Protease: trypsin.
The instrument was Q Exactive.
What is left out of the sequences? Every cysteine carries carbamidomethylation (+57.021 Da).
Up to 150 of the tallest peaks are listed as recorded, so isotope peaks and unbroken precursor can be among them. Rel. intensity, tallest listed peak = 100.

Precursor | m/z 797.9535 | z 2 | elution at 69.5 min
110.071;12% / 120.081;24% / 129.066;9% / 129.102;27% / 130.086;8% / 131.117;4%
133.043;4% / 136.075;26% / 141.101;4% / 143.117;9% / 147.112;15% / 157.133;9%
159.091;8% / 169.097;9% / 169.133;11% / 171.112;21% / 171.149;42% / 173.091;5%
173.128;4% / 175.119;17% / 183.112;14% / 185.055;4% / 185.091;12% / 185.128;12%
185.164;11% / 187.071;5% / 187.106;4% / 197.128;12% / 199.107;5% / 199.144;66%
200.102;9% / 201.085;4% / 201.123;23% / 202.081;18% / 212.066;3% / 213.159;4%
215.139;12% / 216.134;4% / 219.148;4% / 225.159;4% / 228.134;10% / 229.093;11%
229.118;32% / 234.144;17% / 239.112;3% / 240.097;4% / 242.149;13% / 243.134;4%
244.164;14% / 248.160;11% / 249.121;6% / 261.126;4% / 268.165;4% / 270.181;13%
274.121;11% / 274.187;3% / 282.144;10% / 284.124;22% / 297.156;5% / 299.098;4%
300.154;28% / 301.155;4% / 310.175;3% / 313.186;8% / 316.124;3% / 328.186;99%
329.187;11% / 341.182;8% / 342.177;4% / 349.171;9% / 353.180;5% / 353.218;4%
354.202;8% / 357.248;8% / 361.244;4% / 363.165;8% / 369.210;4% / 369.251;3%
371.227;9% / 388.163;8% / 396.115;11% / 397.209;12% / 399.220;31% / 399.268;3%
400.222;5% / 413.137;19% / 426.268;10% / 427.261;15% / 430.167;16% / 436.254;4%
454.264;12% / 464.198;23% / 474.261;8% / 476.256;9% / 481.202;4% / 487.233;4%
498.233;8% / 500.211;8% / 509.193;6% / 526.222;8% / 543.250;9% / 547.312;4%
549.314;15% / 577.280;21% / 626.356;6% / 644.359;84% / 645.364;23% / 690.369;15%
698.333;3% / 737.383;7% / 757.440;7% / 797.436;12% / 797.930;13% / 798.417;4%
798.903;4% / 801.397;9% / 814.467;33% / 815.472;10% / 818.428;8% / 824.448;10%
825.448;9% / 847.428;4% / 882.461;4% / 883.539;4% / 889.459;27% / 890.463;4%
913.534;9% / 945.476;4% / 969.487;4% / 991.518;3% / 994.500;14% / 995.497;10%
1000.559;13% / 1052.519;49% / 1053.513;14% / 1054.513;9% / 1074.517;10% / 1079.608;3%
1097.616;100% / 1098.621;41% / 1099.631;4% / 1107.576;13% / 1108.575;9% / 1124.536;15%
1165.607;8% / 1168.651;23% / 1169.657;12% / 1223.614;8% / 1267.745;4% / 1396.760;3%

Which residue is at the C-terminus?
That is lysine (K).

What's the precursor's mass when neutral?
Subtract 1.00728 from the m/z and multiply the result by 2: 1593.892 Da.

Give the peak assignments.
- 147.11: y1 +K
- 248.16: y2 +T
- 361.24: y3 +L
- 547.31: y5 +AD
- 644.36: y6 +P
- 757.44: y7 +L
- 814.47: y8 +G
- 913.53: y9 +V
- 1000.56: y10 +S
- 1097.62: y11 +P
- 549.31: y11^2
- 1168.65: y12 +A
- 1396.76: y14 +EV
- 199.14: b2 +VV
- 328.19: b3 +E
- 129.10: y1-18
- 130.09: y1-17
- 626.36: y6-18
- 399.22: y8-17^2
- 1079.61: y11-18
- 690.37: y14-17^2
- 310.18: b3-18
- 171.15: a2
- 268.17: int. VAP
- 270.18: int. VGL
- 282.14: int. EVA-18
- 284.12: int. PAD
- 300.15: int. EVA
- 341.18: int. PSVG
- 397.21: int. EVAP
- 454.26: int. PSVGL
- 301.16: int. EVA 13C
- 329.19: b3 13C
- 645.36: y6 13C
- 815.47: y8 13C
- 1098.62: y11 13C
- 1099.63: y11 13C2
- 1169.66: y12 13C

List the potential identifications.
VVEVAPSVGLPADLTK (high)
Likely co-fragmented peptide: LCNVIFANDITGTR (2+, m/z 797.40): y1 175.12, b2 274.12, b3 388.16, b4 487.23, y8 847.43, y10 1107.58